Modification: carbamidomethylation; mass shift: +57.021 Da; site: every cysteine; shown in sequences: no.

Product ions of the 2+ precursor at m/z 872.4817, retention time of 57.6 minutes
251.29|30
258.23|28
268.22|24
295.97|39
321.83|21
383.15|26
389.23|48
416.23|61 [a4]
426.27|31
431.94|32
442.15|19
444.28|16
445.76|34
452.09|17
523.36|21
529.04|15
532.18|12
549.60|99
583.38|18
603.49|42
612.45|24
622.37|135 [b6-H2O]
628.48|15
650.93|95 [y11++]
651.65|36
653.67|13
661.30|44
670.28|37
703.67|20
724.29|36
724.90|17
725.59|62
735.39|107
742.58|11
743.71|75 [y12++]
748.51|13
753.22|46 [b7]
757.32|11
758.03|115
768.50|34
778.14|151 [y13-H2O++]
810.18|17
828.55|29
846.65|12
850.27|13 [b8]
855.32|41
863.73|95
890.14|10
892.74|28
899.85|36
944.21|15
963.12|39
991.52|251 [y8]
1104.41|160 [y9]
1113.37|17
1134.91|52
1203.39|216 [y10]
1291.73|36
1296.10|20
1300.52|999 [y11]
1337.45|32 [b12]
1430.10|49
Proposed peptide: LGSWPVLPIFQVMEK
Conf.: confident
Formula: C84H130N18O20S; Calculated mass: 1742.9429 Da; Intensity explained: 57%; Cleavages seen: 7 of 14; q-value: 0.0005; Taxon: Trichococcus patagoniensis; Order not fixed by the main ion series: L1-S3, I9-V12, M13-K15

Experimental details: Sample from Trichococcus patagoniensis. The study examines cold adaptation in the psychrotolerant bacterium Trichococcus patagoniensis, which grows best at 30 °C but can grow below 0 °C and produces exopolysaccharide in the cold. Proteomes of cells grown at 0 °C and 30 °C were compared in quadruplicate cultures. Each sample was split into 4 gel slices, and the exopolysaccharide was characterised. Experimental condition: strain: DSM 18806T; material: cells; treatment: growth at 30 °C; extract: French press lysate, in-gel tryptic digest; fraction: gel slice d. The digest was prepared with trypsin. Note that the data were acquired on LTQ Orbitrap with CID fragmentation. Fragment tolerance: 0.5 m/z.